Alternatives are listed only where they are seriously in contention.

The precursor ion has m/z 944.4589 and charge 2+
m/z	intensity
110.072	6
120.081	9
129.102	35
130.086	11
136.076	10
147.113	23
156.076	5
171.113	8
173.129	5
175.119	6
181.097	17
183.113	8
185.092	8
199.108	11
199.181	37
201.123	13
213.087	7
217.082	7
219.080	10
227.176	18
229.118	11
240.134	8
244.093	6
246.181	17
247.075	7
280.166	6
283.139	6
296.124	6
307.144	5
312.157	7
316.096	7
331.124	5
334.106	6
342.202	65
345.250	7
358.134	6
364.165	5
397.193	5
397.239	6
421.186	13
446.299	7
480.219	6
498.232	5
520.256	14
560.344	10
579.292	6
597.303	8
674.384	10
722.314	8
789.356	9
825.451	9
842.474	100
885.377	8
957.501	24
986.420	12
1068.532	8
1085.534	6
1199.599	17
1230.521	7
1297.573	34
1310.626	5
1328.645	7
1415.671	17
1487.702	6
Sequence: ILDMSENQDPANNTVVK (confidence 99%)
Chemical formula: C78H130N22O30S | Precursor error: -0.6 ppm | Matched intensity: 69% | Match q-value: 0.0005 | Stretches of unproven order: N7-Q8, P10-A11
What each peak is: y1-H2O 129.102, y1-NH3 130.086, y1 147.113, internal TV-CO 173.129, internal TV-H2O 183.113, internal DP-CO 185.092, a2 199.181, internal TV 201.123, internal DP 213.087, internal SE 217.082, internal MS 219.080, b2 227.176, internal LD 229.118, internal EN 244.093, y2 246.181, internal DM 247.075, internal PAN 283.139, internal DMS-H2O 316.096, internal SEN 331.124, internal DMS 334.106, b3 342.202, y3 345.250, internal NQD 358.134, y4 446.299, internal PANNT 498.232, y5 560.344, internal PANNTV 597.303, y6 674.384, y8-NH3 825.451, y8 842.474, y9 957.501, y10-NH3 1068.532, y11 1199.599, y12-H2O 1310.626, y12 1328.645, y13 1415.671

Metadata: Species in the dataset: Spodoptera frugiperda and Trichoplusia ni. Sample conditions: strain: Sf21; material: cells; extract: tryptic peptides, high pH reversed-phase prefractionated; method: MaxQuant Andromeda peak list, HCD FTMS. The sample was digested using trypsin. The peak lists were processed by MaxQuant, which moves fragments of known charge to their 1+ m/z.